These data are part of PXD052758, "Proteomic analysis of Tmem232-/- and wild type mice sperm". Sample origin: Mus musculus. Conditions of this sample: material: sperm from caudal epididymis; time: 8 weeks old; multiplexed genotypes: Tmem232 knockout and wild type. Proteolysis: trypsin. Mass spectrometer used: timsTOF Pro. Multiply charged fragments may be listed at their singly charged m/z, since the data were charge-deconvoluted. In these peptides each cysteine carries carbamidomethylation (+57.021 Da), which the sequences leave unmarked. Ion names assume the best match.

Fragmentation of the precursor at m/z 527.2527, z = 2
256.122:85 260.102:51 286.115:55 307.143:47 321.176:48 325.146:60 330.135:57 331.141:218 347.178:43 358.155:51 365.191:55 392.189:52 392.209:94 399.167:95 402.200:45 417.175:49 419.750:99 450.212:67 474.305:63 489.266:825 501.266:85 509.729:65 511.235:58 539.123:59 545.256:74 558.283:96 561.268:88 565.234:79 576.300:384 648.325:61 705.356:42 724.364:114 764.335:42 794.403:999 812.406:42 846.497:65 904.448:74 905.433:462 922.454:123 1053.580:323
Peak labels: 260.102 b2, 321.176 y3, 331.141 b3, 392.209 y4, 489.266 y5, 558.283 y6-H2O, 565.234 b5, 576.300 y6, 705.356 y7-H2O, 794.403 y8, 904.448 y9-H2O, 905.433 y9-NH3, 922.454 y9
First choice: MQAFSPASSK
Certainty: 99%
Modifications: none
Calculated monoisotopic mass: 1052.4961 Da
Mass error: -5.0 ppm
Explained intensity: 64%
Cleavages seen: 7 of 9
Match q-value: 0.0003